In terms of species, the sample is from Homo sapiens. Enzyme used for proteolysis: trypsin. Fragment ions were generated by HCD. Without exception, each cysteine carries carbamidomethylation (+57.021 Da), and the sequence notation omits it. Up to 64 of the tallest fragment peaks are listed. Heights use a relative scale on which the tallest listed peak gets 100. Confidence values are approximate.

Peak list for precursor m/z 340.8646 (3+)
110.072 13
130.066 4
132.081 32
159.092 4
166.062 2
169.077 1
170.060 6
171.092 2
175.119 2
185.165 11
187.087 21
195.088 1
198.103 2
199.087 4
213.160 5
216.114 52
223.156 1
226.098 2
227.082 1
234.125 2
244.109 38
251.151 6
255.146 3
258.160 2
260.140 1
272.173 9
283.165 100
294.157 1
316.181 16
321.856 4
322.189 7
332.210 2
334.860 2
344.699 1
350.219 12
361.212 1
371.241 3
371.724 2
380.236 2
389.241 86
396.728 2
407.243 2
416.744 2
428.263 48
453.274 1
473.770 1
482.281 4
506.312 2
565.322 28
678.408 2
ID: GWVLHGVPR
Posterior probability: 99%
Chemical formula: C48H73N15O10
Calculated monoisotopic mass: 1019.5665 Da
Precursor error: +5.4 ppm
Share of listed intensity explained: 79%
Backbone bonds with an ion: 8 of 8
Species: Homo sapiens
Neutral mass: 1019.572 Da
Stretches of unproven order: none
Fragment annotation:
110.072 13 immonium H
130.066 4 ?
132.081 32 ?
159.092 4 immonium W
166.062 2 ?
169.077 1 ?
170.060 6 ?
171.092 2 ?
175.119 2 y1
185.165 11 VL-28 internal
187.087 21 ?
195.088 1 HG internal
198.103 2 ?
199.087 4 ?
213.160 5 VL internal
216.114 52 a2
223.156 1 LH-28 internal
226.098 2 b2-18
227.082 1 ?
234.125 2 ?
244.109 38 b2
251.151 6 LH internal
255.146 3 y2-17
258.160 2 ?
260.140 1 ?
272.173 9 y2
283.165 100 y5(2+)
294.157 1 HGV internal
316.181 16 ?
321.856 4 y8(3+)
322.189 7 ?
332.210 2 ?
334.860 2 p-18(3+)
344.699 1 ?
350.219 12 VLH internal
361.212 1 ?
371.241 3 y3
371.724 2 ?
380.236 2 ?
389.241 86 y7(2+)
396.728 2 ?
407.243 2 VLHG internal
416.744 2 ?
428.263 48 y4
453.274 1 ?
473.770 1 y8-17(2+)
482.281 4 y8(2+)
506.312 2 ?
565.322 28 y5
678.408 2 y6